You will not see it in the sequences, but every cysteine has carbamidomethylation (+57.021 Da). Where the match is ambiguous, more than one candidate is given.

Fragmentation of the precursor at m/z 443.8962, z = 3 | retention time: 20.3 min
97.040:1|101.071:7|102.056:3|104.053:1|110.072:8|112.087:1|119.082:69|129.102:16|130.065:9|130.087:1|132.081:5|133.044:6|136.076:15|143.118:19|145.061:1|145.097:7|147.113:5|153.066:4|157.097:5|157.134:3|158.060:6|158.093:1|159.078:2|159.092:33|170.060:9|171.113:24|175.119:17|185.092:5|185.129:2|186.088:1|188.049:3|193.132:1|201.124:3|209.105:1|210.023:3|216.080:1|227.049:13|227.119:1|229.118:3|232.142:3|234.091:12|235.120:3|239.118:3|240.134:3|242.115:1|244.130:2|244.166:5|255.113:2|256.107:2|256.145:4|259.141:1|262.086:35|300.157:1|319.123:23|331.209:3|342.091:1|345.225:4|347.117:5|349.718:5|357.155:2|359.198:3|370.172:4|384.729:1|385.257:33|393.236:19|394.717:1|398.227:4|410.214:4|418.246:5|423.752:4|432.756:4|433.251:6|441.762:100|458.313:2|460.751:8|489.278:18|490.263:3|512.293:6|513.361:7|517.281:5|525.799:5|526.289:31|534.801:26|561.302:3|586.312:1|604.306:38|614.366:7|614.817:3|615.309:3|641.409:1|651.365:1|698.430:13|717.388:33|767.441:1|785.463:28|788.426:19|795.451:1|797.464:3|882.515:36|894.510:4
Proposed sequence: TCWPSGQKPLR (confident)
Precursor mass error: +0.6 ppm | Share of listed intensity explained: 51% | Source protein: Polyketide synthase (GPY51_15770, A0A6L9JRD0) | Position in protein: 581-591 | Protein's organism: Photorhabdus laumondii | Precursor neutral mass: 1328.667 Da | Order not shown by the fragments: Q7-K8, P9-L10
Fragment annotation: 175.119 [y1], 385.257 [y3], 193.132 [y3++], 641.409 [y5], 698.430 [y6], 349.718 [y6++], 785.463 [y7], 393.236 [y7++], 882.515 [y8], 441.762 [y8++], 534.801 [y9++], 614.817 [y10++], 410.214 [y10+++], 262.086 [b2], 158.093 [y1-NH3], 432.756 [y8-H2O++], 433.251 [y8-NH3++], 525.799 [y9-H2O++], 526.289 [y9-NH3++], 234.091 [a2], 145.061 [internal SG], 157.097 [internal PS-CO], 185.092 [internal PS], 186.088 [internal GQ], 242.115 [internal PSG], 319.123 [internal CW-CO], 347.117 [internal CW], 370.172 [internal PSGQ], 101.071 [imm Q], 112.087 [imm R-NH3], 133.044 [imm C(cam)], 159.092 [imm W], 615.309 [y10++ isotope]

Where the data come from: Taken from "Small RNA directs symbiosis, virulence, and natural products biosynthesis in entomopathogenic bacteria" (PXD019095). The sample comes from Photorhabdus laumondii. Digestion protease: trypsin. What were the spectra measured on? Q Exactive.